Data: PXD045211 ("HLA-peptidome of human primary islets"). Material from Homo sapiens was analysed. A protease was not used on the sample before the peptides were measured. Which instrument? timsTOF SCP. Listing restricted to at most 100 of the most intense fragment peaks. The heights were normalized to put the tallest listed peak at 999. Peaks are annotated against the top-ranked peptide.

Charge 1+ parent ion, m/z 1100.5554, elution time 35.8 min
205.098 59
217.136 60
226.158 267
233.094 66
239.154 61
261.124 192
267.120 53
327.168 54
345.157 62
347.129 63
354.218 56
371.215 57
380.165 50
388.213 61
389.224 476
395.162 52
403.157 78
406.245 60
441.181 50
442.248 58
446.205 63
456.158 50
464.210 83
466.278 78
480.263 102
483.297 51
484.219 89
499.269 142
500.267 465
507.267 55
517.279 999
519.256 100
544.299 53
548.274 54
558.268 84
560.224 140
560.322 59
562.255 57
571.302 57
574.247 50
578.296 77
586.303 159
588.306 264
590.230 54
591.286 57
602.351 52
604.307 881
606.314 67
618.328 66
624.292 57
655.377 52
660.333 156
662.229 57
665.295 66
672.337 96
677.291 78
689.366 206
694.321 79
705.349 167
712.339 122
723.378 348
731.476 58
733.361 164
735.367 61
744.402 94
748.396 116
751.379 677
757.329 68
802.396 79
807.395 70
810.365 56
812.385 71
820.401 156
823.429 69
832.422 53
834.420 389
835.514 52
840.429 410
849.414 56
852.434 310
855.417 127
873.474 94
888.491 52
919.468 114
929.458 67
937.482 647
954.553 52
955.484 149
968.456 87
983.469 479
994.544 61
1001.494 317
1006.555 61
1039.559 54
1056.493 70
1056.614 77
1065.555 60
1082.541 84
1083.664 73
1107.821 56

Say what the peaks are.
712.339 is y6, 840.429 is y7, 937.482 is y8, 261.124 is b2, 389.224 is b3, 517.279 is b4, 604.307 is b5, 751.379 is b6, 852.434 is b7, 983.469 is b8, 694.321 is y6-H2O, 919.468 is y8-H2O, 499.269 is b4-H2O, 586.303 is b5-H2O, 733.361 is b6-H2O, 834.420 is b7-H2O, 723.378 is a6, 955.484 is a8, 1082.541 is precursor-H2O, 205.098 is int(TM-CO), 226.158 is int(PK), 233.094 is int(TM), 354.218 is int(PKQ), 380.165 is int(FTM), 464.210 is int(QSFT), 689.366 is int(PKQSFT)

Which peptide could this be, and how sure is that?
YPKQSFTMV 99%

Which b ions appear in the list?
b2, b3, b4, b5, b6, b7 and b8.